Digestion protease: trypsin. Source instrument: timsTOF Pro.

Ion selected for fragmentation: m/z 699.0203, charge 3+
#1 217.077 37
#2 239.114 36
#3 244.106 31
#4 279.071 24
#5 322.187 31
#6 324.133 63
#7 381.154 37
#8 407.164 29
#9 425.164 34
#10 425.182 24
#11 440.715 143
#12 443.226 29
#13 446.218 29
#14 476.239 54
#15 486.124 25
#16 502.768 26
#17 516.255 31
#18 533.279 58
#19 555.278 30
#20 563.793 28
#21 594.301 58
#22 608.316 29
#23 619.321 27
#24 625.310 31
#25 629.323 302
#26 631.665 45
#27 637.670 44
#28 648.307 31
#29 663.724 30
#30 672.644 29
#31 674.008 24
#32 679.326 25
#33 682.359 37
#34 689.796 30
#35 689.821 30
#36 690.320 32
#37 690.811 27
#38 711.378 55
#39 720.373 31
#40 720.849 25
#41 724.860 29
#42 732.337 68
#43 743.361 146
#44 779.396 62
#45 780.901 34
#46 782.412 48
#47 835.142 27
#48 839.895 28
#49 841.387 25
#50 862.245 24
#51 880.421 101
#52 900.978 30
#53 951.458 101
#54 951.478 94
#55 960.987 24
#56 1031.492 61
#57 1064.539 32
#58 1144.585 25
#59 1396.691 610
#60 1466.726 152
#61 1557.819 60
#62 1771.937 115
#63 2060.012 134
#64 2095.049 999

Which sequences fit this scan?
GEHTIHGWLIAHNPDLER, 99%

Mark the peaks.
{"IAH internal": 322.187, "b3": 324.133, "b4-H2O": 407.164, "b4": 425.182, "y7 2+": 440.715, "y8 2+": 476.239, "b9 2+": 516.255, "b10-H2O 2+": 563.793, "b11 2+": 608.316, "y5": 629.323, "y11 2+": 682.359, "b13-H2O 2+": 724.860, "b7": 732.337, "y6": 743.361, "y13 2+": 779.396, "b15 2+": 839.895, "y7": 880.421, "y8": 951.458, "b17 2+": 960.987, "b9": 1031.492, "y9": 1064.539, "b10": 1144.585, "b13": 1466.726, "y15": 1771.937, "prec": 2095.049}

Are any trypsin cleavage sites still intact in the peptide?
No missed sites.

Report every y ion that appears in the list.
y5, y6, y7, y8, y9, y11, y13 and y15.